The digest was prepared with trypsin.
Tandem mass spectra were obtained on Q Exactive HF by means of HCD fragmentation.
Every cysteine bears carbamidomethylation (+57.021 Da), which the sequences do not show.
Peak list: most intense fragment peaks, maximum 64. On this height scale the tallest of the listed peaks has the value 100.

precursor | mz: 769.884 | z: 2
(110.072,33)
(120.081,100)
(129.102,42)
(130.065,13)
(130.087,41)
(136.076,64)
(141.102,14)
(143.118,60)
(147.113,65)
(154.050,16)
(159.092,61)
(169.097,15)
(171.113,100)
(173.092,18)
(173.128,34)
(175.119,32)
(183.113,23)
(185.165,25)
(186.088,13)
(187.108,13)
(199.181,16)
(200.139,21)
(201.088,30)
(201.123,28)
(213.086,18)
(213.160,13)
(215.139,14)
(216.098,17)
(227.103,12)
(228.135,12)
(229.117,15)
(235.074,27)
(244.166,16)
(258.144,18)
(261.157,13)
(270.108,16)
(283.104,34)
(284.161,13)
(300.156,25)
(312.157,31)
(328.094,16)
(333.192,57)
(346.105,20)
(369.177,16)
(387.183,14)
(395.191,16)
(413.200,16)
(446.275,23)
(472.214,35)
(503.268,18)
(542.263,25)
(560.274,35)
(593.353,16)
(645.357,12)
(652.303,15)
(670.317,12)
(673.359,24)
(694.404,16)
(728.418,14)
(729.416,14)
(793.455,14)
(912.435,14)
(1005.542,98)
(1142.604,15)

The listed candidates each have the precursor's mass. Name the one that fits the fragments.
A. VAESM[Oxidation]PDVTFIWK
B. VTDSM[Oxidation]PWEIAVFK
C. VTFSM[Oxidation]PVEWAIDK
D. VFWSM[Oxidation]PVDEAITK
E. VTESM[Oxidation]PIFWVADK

Which one? A, VAESM[Oxidation]PDVTFIWK. Compare the matched b and y ions: 11 for A, 2 for B, 2 for C, 1 for D and 2 for E.

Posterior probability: 0.99
What each peak is: 120.08 Imm-F | 129.10 y(1)-H2O+ | 130.09 y(1)-NH3+ | 143.12 a(2)+ | 147.11 y(1)+ | 159.09 Imm-W | 171.11 b(2)+ | 173.09 internal AE-CO | 173.13 internal VT-CO | 183.11 internal VT-H2O | 201.09 internal AE | 201.12 internal VT | 213.09 internal PD | 235.07 internal SM[Oxidation] | 261.16 internal FI | 300.16 b(3)+ | 312.16 internal PDV | 333.19 y(2)+ | 369.18 b(4)-H2O+ | 387.18 b(4)+ | 413.20 internal PDVT | 446.28 y(3)+ | 503.27 y(8)++ | 560.27 internal PDVTF | 593.35 y(4)+ | 673.36 internal PDVTFI | 694.40 y(5)+ | 793.46 y(6)+ | 1005.54 y(8)+